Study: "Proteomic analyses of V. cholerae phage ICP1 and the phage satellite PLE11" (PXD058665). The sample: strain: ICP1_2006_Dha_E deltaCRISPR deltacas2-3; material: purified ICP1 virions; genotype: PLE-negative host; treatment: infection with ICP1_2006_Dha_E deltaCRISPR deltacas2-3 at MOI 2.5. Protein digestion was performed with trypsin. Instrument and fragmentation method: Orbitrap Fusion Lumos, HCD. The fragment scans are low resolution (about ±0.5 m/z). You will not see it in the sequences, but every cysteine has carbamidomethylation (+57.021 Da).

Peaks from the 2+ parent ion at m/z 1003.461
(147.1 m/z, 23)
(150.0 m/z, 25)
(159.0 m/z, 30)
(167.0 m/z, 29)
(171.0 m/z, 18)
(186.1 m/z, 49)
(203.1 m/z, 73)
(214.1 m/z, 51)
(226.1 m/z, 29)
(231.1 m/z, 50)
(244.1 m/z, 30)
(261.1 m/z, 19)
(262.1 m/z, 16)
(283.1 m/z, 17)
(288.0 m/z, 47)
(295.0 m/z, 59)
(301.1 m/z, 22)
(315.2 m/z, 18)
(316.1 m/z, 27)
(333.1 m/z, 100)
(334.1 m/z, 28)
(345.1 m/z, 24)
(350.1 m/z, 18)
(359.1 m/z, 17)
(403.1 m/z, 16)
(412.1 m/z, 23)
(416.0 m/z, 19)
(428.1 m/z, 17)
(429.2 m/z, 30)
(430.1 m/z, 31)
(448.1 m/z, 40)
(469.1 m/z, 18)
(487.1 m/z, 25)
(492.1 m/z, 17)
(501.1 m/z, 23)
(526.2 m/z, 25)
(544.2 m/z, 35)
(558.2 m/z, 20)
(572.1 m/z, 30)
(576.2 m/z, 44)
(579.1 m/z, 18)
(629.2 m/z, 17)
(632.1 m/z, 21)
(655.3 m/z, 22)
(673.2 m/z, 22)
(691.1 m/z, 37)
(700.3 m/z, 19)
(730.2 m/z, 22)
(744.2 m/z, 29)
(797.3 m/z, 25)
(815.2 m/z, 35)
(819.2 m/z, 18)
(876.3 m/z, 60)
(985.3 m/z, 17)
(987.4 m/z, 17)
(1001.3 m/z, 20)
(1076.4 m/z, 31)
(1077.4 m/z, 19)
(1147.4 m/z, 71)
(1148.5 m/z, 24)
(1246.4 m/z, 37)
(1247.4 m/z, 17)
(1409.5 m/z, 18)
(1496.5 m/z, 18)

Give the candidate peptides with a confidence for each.
M(ox)M(ox)GGTSYVAAEGKDKDWK - confident, 99%

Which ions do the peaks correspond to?
147.1 y1
333.1 y2
448.1 y3
576.2 y4
691.1 y5
819.2 y6
876.3 y7
1076.4 y9
1147.4 y10
1246.4 y11
1409.5 y12
1496.5 y13
295.0 b2
1001.3 b10
315.2 y2-H2O
316.1 y2-NH3
558.2 y4-H2O
673.2 y5-H2O
987.4 y8-H2O
492.1 b5-H2O
579.1 b6-H2O
159.0 immonium W
1077.4 y9 M+1
1148.5 y10 M+1
1247.4 y11 M+1

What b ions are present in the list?
b2 and b10.

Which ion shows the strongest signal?
Ion: y2. m/z: 333.1. Corresponds to the last 2 residues (WK), charge 1+.

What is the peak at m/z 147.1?
m/z 147.1 corresponds to y1, i.e. the last residue (K), charge 1+.

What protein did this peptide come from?
Flagellin D (flaD, P0C6C6, Vibrio cholerae), residues 170 to 187.